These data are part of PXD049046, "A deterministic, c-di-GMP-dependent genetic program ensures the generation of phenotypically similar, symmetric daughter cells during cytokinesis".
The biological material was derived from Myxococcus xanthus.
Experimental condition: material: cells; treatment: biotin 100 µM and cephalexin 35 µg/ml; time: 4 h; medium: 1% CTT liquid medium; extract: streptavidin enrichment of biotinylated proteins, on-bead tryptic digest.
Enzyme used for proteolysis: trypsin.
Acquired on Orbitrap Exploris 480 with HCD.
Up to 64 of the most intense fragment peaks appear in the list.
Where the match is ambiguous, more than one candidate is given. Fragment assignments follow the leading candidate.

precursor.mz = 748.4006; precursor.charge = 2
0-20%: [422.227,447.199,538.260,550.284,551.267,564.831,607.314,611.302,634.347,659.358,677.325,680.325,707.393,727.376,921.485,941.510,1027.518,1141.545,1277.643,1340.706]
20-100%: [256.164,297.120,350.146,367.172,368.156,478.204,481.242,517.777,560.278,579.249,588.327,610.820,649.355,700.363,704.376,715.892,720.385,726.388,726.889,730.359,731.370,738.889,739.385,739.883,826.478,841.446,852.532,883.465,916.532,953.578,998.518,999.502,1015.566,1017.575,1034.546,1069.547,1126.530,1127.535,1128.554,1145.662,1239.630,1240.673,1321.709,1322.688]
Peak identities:
297.120	b3
350.146	b4-18
368.156	b4
481.242	b5
538.260	b6
564.831	y11^2+
680.325	b8
700.363	y6-17
739.385	p-18^2+
739.883	p-17^2+
941.510	y9-17
1015.566	y10
1321.709	b14
Proposed peptide: [Gln->pyro-Glu]-QGQAIGAAVTLRGDR
Estimated confidence: good
Calculated mass: 1494.7903 Da
Protein match: Large ribosomal subunit protein uL5 (rplE, A0AAE6G0D8)
Protein positions: 119-133
Species: Myxococcus xanthus
Residues the ladder does not order: Q1-Q3, V9-D14